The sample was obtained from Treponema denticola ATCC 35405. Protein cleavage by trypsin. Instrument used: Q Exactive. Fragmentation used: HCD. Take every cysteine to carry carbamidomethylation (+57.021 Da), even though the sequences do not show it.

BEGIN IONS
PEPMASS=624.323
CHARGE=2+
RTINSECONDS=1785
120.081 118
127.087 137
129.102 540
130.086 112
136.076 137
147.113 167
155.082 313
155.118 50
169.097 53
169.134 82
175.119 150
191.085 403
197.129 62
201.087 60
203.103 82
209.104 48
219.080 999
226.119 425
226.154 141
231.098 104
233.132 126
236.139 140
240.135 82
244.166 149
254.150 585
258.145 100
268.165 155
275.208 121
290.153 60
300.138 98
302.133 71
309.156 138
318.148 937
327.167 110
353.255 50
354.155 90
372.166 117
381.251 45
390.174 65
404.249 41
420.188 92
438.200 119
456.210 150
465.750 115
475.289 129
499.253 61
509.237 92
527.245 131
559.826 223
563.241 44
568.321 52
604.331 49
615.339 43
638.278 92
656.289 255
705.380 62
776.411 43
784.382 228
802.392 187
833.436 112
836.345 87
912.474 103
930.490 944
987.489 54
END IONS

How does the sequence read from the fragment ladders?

The precursor at m/z 624.323 with charge 2+ has a neutral mass of 1246.631 Da.

Take water plus a proton (19.018) as the start and read the y series from the C-terminus:
y1 147.113: +128.095 = K
y2 275.208: +128.095 = K
y3 404.249: +129.041 = E
y4 475.289: +71.040 = A
y5 604.331: +129.042 = E
y6 705.380: +101.049 = T
y7 776.411: +71.031 = A
y8 833.436: +57.025 = G
y9 930.490: +97.054 = P
Difference between MH+ and the last y ion: 317.15 = a gap, left open

The b series is read from the N-terminus and starts from a proton (1.007):
b2 219.080: +218.073 = a gap consistent with A + M(+15.99), or M + S
b3 318.148: +99.068 = V

Result: [218.073]VPGATEAEKK, incomplete where a mass is shown.

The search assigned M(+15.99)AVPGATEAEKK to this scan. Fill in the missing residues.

M(+15.99)A accounts for the 218.073 gap (calc. 218.073).
The whole peptide comes to 1246.623 Da, against 1246.631 measured.

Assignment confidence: 90%
Annotation:
ion	m/z
y(1)-H2O	129.102
y(1)-NH3	130.086
y(1)	147.113
b(2)-CH4SO	155.082
int(VP-CO)	169.134
a(2)	191.085
int(VP)	197.129
int(EA)	201.087
int(TE-CO)	203.103
b(2)	219.080
int(PGA)	226.119
int(TE)	231.098
int(EK-H2O)	240.135
b(3)-CH4SO	254.150
int(EK)	258.145
int(AVP)	268.165
y(2)	275.208
a(3)	290.153
b(3)-H2O	300.138
int(ATE)	302.133
b(3)	318.148
int(PGAT)	327.167
y(3)	404.249
int(PGATE)	456.210
y(9)++	465.750
y(4)	475.289
int(PGATEA)	527.245
y(5)	604.331
y(6)	705.380
y(7)	776.411
y(8)	833.436
y(9)-H2O	912.474
y(9)	930.490